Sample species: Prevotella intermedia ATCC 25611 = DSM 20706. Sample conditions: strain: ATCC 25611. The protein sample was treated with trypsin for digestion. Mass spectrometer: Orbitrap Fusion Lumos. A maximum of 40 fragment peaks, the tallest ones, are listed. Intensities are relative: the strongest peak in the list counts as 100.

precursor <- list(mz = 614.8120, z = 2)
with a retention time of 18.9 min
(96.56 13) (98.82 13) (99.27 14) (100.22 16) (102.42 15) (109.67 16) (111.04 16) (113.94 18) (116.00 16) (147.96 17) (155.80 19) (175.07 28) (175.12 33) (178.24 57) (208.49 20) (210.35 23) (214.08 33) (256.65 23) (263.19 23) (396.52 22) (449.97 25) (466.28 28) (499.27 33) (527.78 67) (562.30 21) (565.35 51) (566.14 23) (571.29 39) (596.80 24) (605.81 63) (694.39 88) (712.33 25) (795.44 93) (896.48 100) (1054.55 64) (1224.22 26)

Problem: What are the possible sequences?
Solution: {"SSGTTTEVYKR": 0.99}

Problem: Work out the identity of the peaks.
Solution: 175.12: y1 +R, 466.28: y3 +YK, 565.35: y4 +V, 694.39: y5 +E, 795.44: y6 +T, 896.48: y7 +T, 499.27: y8 2+ +T, 1054.55: y9 +G, 527.78: y9 2+, 571.29: y10 2+ +S, 175.07: b2 +SS, 214.08: b3-H2O, 605.81: prec-H2O 2+